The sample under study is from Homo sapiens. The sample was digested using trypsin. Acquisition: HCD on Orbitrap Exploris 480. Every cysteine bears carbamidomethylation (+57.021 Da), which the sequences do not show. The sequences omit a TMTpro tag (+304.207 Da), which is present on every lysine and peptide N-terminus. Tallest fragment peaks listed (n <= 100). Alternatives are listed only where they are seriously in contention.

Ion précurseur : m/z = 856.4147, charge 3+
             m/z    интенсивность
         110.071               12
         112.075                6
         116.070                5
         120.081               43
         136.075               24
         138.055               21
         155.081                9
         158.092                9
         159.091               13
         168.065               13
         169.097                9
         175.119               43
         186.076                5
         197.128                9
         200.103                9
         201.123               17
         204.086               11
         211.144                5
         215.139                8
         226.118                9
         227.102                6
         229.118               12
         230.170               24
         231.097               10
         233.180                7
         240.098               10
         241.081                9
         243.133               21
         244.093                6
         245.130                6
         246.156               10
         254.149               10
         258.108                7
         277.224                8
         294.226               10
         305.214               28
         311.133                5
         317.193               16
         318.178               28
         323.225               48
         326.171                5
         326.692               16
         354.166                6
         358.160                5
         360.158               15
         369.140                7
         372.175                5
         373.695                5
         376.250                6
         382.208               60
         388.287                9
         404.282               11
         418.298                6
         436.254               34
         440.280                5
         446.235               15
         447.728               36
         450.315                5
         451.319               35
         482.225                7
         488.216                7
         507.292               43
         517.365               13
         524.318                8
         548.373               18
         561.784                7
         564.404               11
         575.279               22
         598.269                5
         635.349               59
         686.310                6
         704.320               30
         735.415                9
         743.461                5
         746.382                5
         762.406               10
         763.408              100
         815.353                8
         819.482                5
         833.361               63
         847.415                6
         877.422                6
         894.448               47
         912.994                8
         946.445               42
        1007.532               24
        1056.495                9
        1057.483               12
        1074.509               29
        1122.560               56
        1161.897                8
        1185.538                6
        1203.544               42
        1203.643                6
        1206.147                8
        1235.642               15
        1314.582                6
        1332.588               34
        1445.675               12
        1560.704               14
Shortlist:
  MAQQMLDLEEQLEEEEAAR | near certain, 99%
PTMs: only the fixed ones | Formula: C100[13C]7H176N26[15N]2O40S2 | Precursor mass error: +0.3 ppm | Share of listed intensity explained: 58% | Backbone bonds with an ion: 18 of 18 | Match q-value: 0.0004 | From protein: Myosin-11 (MYH11, P35749) | Residues: 948-966 | Organism: Homo sapiens | Precursor neutral mass: 2566.222 Da
Matched peaks: y1-17 = 158.092; y1 = 175.119; int. AQ = 200.103; int. LD-28 = 201.123; int. LE-28 = 215.139; int. LD = 229.118; int. EQ-18 = 240.098; int. LE = 243.133; int. ML = 245.130; y2 = 246.156; int. EQ = 258.108; cleaved tag = 305.214; y3 = 317.193; int. LEE-18 = 354.166; int. DLE = 358.160; int. MLD = 360.158; int. LEE = 372.175; b1 = 436.254; y4 = 446.235; int. QMLD = 488.216; b2 = 507.292; y5 = 575.279; b3 = 635.349; y6-18 = 686.310; y6 = 704.320; a4 = 735.415; b4-17 = 746.382; b4 = 763.408; y7-18 = 815.353; y7 = 833.361; b5-17 = 877.422; b5 = 894.448; y8 = 946.445; b6 = 1007.532; y9-18 = 1056.495; y9-17 = 1057.483; y9 = 1074.509; b7 = 1122.560; y10-18 = 1185.538; y10 = 1203.544; b8 = 1235.642; y11-18 = 1314.582; y11 = 1332.588; y12 = 1445.675; y13 = 1560.704